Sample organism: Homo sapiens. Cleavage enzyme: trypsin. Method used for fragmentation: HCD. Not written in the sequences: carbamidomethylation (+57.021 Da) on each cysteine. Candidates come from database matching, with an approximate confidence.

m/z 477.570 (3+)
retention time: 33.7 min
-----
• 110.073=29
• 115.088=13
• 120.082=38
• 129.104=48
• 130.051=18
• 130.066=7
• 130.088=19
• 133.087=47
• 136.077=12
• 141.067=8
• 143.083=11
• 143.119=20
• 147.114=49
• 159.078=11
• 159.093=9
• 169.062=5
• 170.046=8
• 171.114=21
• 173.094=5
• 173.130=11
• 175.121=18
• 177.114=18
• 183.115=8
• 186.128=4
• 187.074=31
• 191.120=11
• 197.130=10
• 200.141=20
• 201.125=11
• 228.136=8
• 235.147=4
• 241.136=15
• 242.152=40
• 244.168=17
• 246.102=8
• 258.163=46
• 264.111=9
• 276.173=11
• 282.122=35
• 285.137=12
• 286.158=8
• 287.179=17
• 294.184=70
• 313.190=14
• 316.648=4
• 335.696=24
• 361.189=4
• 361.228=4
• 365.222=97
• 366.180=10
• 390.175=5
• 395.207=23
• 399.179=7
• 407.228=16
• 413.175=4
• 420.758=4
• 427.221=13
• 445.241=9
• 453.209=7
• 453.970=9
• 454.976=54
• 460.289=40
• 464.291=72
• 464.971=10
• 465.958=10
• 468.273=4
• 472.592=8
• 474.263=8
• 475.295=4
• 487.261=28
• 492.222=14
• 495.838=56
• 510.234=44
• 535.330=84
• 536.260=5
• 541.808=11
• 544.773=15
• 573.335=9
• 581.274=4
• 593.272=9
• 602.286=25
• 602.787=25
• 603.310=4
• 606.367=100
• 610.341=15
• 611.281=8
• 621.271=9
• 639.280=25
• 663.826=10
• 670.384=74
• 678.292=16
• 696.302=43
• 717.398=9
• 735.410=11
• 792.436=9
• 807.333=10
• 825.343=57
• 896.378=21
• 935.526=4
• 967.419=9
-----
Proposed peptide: GSHLDQ(deam)GEAAVAFK
Assignment confidence: near certain, 99%
Competing matches: none
Monoisotopic mass: 1429.6838 Da
Explained intensity: 56%
Bond coverage: 11 of 13
Species: Homo sapiens
Stretches of unproven order: G1-H3
Assignments: 110.073 H immonium | 115.088 int(AA-CO) | 120.082 F immonium | 129.104 y1-H2O | 130.088 y1-NH3 | 143.083 int(AA) | 143.119 int(AV-CO) | 147.114 y1 | 159.078 int(Q(deam)G-CO) | 171.114 int(AV) | 183.115 y3^2 | 187.074 int(Q(deam)G) | 242.152 int(AAV) | 264.111 b3-H2O | 276.173 y2-H2O | 282.122 b3 | 294.184 y2 | 313.190 int(AAVA) | 365.222 y3 | 366.180 int(HLD) | 395.207 b4 | 413.175 b8^2 | 464.291 y4 | 492.222 b5-H2O | 510.234 b5 | 535.330 y5 | 606.367 y6 | 611.281 a6 | 621.271 b6-H2O | 639.280 b6 | 678.292 b7-H2O | 696.302 b7 | 717.398 y7-H2O | 735.410 y7 | 792.436 y8 | 807.333 b8-H2O | 825.343 b8 | 896.378 b9 | 967.419 b10